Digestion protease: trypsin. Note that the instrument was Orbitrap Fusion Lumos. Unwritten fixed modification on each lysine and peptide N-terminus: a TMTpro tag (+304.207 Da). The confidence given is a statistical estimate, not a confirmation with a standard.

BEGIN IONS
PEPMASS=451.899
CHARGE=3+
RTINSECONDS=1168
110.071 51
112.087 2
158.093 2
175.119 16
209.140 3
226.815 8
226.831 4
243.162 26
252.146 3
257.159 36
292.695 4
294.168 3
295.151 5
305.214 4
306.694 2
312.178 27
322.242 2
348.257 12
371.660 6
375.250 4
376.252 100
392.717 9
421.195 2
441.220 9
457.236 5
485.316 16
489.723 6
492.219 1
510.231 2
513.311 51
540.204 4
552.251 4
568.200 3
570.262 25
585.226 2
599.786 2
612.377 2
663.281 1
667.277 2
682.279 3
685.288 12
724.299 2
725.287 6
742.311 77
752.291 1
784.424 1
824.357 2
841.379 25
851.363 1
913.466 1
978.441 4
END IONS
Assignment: AHVGDEEHR, 0.99
Molecular formula: C50[13C]7H89N17[15N]2O19 | Share of listed intensity explained: 87% | Cleavages seen: 8 of 8 | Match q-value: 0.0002 | Stretches of unproven order: none
Matched peaks:
immonium H	110.071
immonium R-17	112.087
y1-17	158.093
y1	175.119
b2^2	257.159
y2-18	294.168
y2-17	295.151
whole tag	305.214
b3^2	306.694
y2	312.178
a1	348.257
y6^2	371.660
b1	376.252
b5^2	392.717
y7^2	421.195
y3	441.220
b6^2	457.236
a2	485.316
y8^2	489.723
b2	513.311
y4-18	552.251
y4	570.262
b3	612.377
y5-18	667.277
y5	685.288
y6-18	724.299
y6-17	725.287
y6	742.311
b5	784.424
y7-17	824.357
y7	841.379
b6	913.466
y8	978.441